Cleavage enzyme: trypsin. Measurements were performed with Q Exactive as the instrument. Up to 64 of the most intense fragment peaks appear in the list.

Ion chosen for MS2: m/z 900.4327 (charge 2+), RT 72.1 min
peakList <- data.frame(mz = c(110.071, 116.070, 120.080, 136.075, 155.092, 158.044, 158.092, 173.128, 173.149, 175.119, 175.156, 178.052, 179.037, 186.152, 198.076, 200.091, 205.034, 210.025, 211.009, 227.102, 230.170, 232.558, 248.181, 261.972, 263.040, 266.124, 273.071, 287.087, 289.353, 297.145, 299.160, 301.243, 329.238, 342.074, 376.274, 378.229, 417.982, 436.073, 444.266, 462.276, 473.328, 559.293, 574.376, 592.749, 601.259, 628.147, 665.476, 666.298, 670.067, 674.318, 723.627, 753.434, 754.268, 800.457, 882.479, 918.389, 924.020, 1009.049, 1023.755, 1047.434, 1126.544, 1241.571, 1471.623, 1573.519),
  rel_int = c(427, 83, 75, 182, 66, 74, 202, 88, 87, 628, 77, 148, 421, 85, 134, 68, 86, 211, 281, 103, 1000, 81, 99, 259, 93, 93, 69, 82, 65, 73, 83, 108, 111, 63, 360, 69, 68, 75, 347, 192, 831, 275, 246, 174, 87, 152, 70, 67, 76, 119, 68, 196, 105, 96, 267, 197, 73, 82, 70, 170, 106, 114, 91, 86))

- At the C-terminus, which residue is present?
  Arginine, i.e. R.

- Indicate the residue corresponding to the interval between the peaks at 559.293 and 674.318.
  Between the peaks lies a gap of 115.025, matching aspartate (D), for which the residue mass is 115.027.

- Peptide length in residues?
  The peptide is 13 residues long.

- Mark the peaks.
  175.119 y1, 753.434 y6, 882.479 y7, 1126.544 y9, 1241.571 y10, 1471.623 y12, 329.238 b1, 444.266 b2, 559.293 b3, 674.318 b4, 918.389 b6, 1047.434 b7, 592.749 b8^2, 158.092 y1-17, 301.243 a1, 110.071 immonium H, 230.170 intact tag

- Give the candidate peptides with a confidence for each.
  (+229.16)-VDN(+0.98)DEN(+0.98)EHQLSLR 99%

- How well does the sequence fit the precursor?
  Against the calculated m/z of 900.4341, the error is -1.5 ppm.

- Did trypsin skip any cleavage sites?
  No, none.

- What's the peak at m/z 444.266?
  The ion at m/z 444.266 is b2, corresponding to the first 2 residues (VD), charge 1+.